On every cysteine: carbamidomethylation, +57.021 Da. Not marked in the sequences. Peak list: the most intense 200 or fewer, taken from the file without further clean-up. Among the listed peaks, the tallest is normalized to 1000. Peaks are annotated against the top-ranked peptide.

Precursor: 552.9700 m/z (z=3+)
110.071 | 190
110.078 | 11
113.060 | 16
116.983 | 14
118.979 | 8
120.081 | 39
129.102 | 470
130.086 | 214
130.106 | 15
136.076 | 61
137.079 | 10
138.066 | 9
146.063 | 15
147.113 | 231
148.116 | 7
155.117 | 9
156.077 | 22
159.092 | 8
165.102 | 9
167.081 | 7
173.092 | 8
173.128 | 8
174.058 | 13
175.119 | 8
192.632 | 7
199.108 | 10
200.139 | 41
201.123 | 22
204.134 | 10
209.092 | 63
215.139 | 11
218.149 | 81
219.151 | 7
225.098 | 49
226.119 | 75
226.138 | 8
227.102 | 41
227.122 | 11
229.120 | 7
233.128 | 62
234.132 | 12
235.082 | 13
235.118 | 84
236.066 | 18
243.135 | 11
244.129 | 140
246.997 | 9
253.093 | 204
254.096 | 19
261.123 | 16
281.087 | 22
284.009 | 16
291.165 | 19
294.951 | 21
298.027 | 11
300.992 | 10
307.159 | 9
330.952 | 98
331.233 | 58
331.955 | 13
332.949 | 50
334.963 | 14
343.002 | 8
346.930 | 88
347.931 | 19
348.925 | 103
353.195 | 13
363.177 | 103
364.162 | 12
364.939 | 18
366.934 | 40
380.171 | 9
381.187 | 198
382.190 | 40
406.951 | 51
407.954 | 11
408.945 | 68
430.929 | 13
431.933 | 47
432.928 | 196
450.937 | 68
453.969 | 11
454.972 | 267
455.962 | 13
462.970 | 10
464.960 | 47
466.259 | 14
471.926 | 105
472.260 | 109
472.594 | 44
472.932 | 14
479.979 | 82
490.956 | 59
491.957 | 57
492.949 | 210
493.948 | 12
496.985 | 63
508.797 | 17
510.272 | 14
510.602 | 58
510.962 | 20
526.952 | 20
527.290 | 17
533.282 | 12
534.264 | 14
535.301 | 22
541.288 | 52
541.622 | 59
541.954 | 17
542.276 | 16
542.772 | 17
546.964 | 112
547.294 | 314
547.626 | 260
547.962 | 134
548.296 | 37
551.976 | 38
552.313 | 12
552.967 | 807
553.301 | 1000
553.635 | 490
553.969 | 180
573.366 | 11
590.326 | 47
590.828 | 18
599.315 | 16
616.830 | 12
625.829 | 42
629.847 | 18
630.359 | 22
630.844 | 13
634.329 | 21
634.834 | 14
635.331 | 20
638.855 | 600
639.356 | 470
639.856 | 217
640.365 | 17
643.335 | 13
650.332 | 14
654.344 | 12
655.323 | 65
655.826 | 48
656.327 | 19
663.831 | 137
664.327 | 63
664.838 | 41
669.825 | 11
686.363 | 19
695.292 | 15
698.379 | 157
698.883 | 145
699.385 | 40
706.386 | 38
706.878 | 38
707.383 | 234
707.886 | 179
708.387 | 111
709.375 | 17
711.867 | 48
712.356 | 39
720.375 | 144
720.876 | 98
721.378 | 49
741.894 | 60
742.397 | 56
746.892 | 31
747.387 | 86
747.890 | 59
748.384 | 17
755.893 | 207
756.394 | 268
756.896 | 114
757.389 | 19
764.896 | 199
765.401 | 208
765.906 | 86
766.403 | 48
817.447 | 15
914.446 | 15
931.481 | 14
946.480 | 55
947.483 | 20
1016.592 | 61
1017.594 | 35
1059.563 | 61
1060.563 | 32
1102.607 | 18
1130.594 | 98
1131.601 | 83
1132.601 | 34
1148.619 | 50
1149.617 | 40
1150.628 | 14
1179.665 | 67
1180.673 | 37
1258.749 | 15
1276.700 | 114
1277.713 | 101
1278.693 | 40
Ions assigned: 553.301 is precursor+++ isotope | 552.967 is precursor+++ | 638.855 is y10++ | 553.635 is precursor+++ 2nd isotope | 129.102 is y1-H2O | 639.356 is y10++ isotope | 547.294 is precursor-NH3+++ | 756.394 is b12++ isotope | 547.626 is precursor-NH3+++ isotope | 707.383 is y11++ | 147.113 is y1 | 639.856 is y10++ 2nd isotope | 130.086 is y1-NH3 | 765.401 is y12++ isotope | 755.893 is b12++ | 253.093 is int DH | 764.896 is y12++ | 381.187 is b3 | 110.071 is imm. H | 553.969 is precursor+++ 3rd isotope | 707.886 is y11++ isotope | 698.379 is y11-H2O++ | 698.883 is y11-H2O++ isotope | 720.375 is b11++ | 244.129 is b2 | 663.831 is b10++ | 547.962 is precursor-NH3+++ 2nd isotope | 1276.700 is y10 | 756.896 is b12++ 2nd isotope | 546.964 is precursor-H2O+++ | 708.387 is y11++ 2nd isotope | 472.260 is y11+++ isotope | 471.926 is y11+++ | 363.177 is b3-H2O | 1277.713 is y10 isotope | 720.876 is b11++ isotope | 765.906 is y12++ 2nd isotope | 235.118 is int HP | 218.149 is y2 | 226.119 is b2-H2O | 655.323 is b10-NH3++ | 664.327 is b10++ isotope | 233.128 is int PY-CO | 136.076 is imm. Y | 1016.592 is y8 | 331.233 is y3 | 225.098 is int DH-CO | 721.378 is b11++ 2nd isotope | 655.826 is b10-NH3++ isotope | 711.867 is b11-NH3++ | 766.403 is y12++ 3rd isotope | 590.326 is y9++ | 472.594 is y11+++ 2nd isotope | 227.102 is b2-NH3 | 200.139 is y2-H2O | 382.190 is b3 isotope | 699.385 is y11-H2O++ 2nd isotope | 548.296 is precursor-NH3+++ 3rd isotope | 1017.594 is y8 isotope | 746.892 is b12-H2O++ | 201.123 is y2-NH3 | 254.096 is int DH isotope | 656.327 is b10-NH3++ 2nd isotope | 629.847 is y10-H2O++ | 590.828 is y9++ isotope | 508.797 is y8++ | 542.772 is b8++ | 261.123 is int PY | 599.315 is b9++ | 130.106 is y1-H2O isotope | 472.932 is y11+++ 3rd isotope | 353.195 is a3 | 234.132 is int PY-CO isotope | 364.162 is b3-NH3 | 215.139 is int IE-CO | 227.122 is b2-H2O isotope | 243.135 is int IE | 137.079 is imm. Y isotope | 159.092 is imm. W | 219.151 is y2 isotope | 148.116 is y1 isotope
Shortlist:
  KDHPYTWRIELAK: fairly high, 90%
Monoisotopic mass: 1655.8784 Da; Precursor mass error: +5.9 ppm; Intensity explained: 72%; Bond coverage: 10 of 12; From protein: Protein phosphatase methylesterase 1 (PPME1, Q9Y570); Location: 281-293; Taxon: Homo sapiens

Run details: The sample material stems from Homo sapiens. Digestion: trypsin. Ions fragmented via HCD.